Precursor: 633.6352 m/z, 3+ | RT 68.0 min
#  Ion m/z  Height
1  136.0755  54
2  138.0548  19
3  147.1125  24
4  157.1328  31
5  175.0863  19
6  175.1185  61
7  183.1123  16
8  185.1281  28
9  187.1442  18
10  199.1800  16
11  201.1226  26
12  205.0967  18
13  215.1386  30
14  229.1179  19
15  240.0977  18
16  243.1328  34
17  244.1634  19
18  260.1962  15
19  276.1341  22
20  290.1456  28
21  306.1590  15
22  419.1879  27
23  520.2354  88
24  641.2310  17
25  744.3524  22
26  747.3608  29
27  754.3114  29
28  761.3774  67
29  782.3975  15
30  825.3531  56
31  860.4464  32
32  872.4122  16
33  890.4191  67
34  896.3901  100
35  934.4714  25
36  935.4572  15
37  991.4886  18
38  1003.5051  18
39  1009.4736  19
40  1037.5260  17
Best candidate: MHQEDLAALEQLTEDR
Assignment confidence: 99%
Close rivals: none found
PTMs: none
Chemical formula: C78H127N23O30S
Matched intensity: 66%
Order not fixed by the main ion series: M1-D5, Q11-L12
Interpreted peaks: y1 175.1185; y2 290.1456; y3 419.1879; y4 520.2354; y6 761.3774; y7 890.4191; y8 1003.5051; b5 641.2310; b6 754.3114; b7 825.3531; b8 896.3901; b9 1009.4736; y6-NH3 744.3524; y7-H2O 872.4122; int(LA-CO) 157.1328; int(LA) 185.1281; int(LT-CO) 187.1442; int(DL-CO) 201.1226; int(LT) 215.1386; int(DL) 229.1179; int(LE) 243.1328

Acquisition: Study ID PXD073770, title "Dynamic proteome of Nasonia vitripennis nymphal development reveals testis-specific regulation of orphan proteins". The biological material was derived from Nasonia vitripennis. Protein digestion was performed with trypsin. Data were collected on Q Exactive HF.